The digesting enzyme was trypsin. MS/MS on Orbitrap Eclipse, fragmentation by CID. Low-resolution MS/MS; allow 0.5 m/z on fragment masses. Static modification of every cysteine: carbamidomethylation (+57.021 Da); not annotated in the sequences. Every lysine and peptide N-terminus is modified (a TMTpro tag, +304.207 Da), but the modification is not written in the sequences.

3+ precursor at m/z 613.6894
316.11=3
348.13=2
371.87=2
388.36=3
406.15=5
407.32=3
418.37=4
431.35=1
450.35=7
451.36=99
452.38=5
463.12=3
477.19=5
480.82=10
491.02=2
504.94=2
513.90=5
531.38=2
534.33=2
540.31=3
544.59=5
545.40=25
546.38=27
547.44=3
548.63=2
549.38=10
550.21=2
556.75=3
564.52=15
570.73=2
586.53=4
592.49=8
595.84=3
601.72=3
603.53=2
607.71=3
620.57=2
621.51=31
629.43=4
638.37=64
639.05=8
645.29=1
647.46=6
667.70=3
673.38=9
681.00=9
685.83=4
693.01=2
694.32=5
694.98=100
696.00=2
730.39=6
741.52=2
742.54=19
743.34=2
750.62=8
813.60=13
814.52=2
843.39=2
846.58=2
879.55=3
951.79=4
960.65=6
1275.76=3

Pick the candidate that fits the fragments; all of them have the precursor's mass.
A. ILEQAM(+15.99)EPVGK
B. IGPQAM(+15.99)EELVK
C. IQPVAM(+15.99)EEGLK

The answer is IQPVAM(+15.99)EEGLK, option C. For the b and y ions, the match counts are 5 for A, 5 for B and 14 for C.

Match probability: 99%
Peak labels: [(418.37, "b1"), (451.36, "y1"), (452.38, "y1 M+1"), (480.82, "b6 2+"), (513.90, "y6 2+"), (545.40, "b7 2+"), (546.38, "b2"), (549.38, "y7 2+"), (564.52, "y2"), (621.51, "y3"), (629.43, "b9-H2O 2+"), (638.37, "b9 2+"), (647.46, "y9 2+"), (694.98, "b10 2+"), (742.54, "b4"), (743.34, "b4 M+1"), (750.62, "y4"), (813.60, "b5"), (814.52, "b5 M+1"), (879.55, "y5"), (960.65, "b6"), (1275.76, "b9")]